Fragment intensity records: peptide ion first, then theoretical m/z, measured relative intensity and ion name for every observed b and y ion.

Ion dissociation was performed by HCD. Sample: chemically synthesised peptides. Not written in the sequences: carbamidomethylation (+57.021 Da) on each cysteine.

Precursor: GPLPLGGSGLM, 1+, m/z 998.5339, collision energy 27
941.51 2 "y10"
849.48 17 "b10"
844.46 5 "y9"
736.40 8 "b9"
731.38 100 "y8"
679.38 7 "b8"
592.35 7 "b7"
535.32 10 "b6"
521.24 7 "y6"
478.30 8 "b5"
365.22 3 "b4"
268.17 6 "b3"
155.08 2 "b2"

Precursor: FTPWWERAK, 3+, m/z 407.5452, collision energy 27
875.45 24 "y6"
689.37 51 "y5"
537.28 10 "y8^2"
503.29 10 "y4"
486.76 100 "y7^2"
438.23 14 "y6^2"
374.25 4 "y3"
345.19 2 "y5^2"
249.12 17 "b2"
147.11 2 "y1"

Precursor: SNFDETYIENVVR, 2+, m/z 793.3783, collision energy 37
1384.67 15 "y11"
1237.61 45 "y10"
1122.58 38 "y9"
993.54 66 "y8"
892.49 69 "y7"
729.43 62 "y6"
619.31 3 "y10^2"
616.34 52 "y5"
593.22 2 "b5"
487.30 44 "y4"
464.18 6 "b4"
373.26 10 "y3"
349.15 10 "b3"
274.19 19 "y2"
202.08 100 "b2"
175.12 54 "y1"

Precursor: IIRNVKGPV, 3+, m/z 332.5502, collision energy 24
596.39 2 "b5"
497.32 2 "b4"
441.78 100 "y8^2"
439.78 7 "b8^2"
400.26 4 "y4"
391.26 5 "b7^2"
385.24 23 "y7^2"
362.75 1 "b6^2"
272.16 6 "y3"
215.14 5 "y2"
118.09 2 "y1"

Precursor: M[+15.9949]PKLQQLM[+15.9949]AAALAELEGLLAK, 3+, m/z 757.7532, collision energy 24
1269.74 14 "y13"
1215.62 5 "b11"
1198.70 14 "y12"
1127.67 36 "y11"
1056.63 36 "y10"
971.01 5 "b18^2"
943.55 64 "y9"
914.47 5 "b17^2"
885.96 5 "b16^2"
872.51 50 "y8"
855.48 9 "b7"
821.44 9 "b15^2"
764.90 18 "b14^2"
743.47 23 "y7"
742.39 5 "b6"
700.38 27 "b13^2"
664.86 36 "b12^2"
630.38 27 "y6"
608.31 100 "b11^2"
572.80 50 "b10^2"
537.28 32 "b9^2"
501.76 23 "b8^2"
501.34 23 "y5"
428.24 5 "b7^2"
331.23 14 "y3"
218.15 14 "y2"
147.11 14 "y1"

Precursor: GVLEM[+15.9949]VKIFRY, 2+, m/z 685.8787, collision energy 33
1214.66 15 "y9"
1101.58 30 "y8"
972.53 31 "y7"
886.51 10 "b8"
825.50 62 "y6"
726.43 100 "y5"
657.37 7 "y10^2"
645.33 9 "b6"
607.83 77 "y9^2"
598.33 78 "y4"
595.34 15 "b10^2"
551.29 27 "y8^2"
486.77 36 "y7^2"
485.25 45 "y3"
399.22 18 "b4"
338.18 13 "y2"
270.18 36 "b3"
182.08 15 "y1"
157.10 32 "b2"

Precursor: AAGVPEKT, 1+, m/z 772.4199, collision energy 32
701.38 1 "y7"
653.36 1 "b7"
630.35 3 "y6"
573.32 2 "y5"
525.27 1 "b6"
474.26 100 "y4"
396.22 2 "b5"
377.20 6 "y3"
299.17 7 "b4"
248.16 28 "y2"
200.10 15 "b3"
143.08 2 "b2"

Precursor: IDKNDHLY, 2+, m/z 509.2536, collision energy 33
904.42 71 "y7"
836.43 8 "b7"
789.39 35 "y6"
723.34 100 "b6"
661.29 27 "y5"
586.28 7 "b5"
547.25 8 "y4"
471.26 2 "b4"
452.71 41 "y7^2"
432.22 20 "y3"
418.72 12 "b7^2"
395.20 27 "y6^2"
362.17 41 "b6^2"
295.17 22 "y2"
229.12 18 "b2"
182.08 34 "y1"

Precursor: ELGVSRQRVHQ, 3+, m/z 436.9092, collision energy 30
667.36 1 "y5"
590.34 16 "y10^2"
581.83 14 "b10^2"
533.80 100 "y9^2"
513.30 6 "b9^2"
505.29 5 "y8^2"
463.76 1 "b8^2"
455.75 16 "y7^2"
412.24 2 "y6^2"
383.20 2 "y3"
284.14 2 "y2"
243.13 1 "b2"
147.08 15 "y1"

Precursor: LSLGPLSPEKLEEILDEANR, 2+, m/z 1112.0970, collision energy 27
1555.80 100 "y13"
1012.04 50 "y18^2"
955.50 100 "y17^2"
926.99 50 "y16^2"
489.24 100 "y4"

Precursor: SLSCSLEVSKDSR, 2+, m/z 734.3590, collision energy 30
1267.59 43 "y11"
1206.57 37 "b11"
1180.56 24 "y10"
1020.53 51 "y9"
933.50 40 "y8"
876.41 1 "b8"
820.42 57 "y7"
777.34 4 "b7"
691.37 45 "y6"
690.84 11 "y12^2"
648.30 2 "b6"
634.30 98 "y11^2"
592.30 53 "y5"
590.78 32 "y10^2"
535.22 6 "b5"
510.77 8 "y9^2"
505.27 9 "y4"
448.19 6 "b4"
377.18 13 "y3"
288.16 13 "b3"
262.15 100 "y2"
201.12 33 "b2"
175.12 9 "y1"

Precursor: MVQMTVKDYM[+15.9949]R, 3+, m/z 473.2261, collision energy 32
1059.50 31 "y8"
928.46 66 "y7"
827.41 40 "y6"
728.34 100 "y5"
643.82 83 "y10^2"
600.24 100 "y4"
594.28 94 "y9^2"
530.25 89 "y8^2"
485.22 77 "y3"
464.73 60 "y7^2"
414.21 31 "y6^2"
364.67 49 "y5^2"
359.17 37 "b3"
322.15 9 "y2"
231.12 69 "b2"
175.12 77 "y1"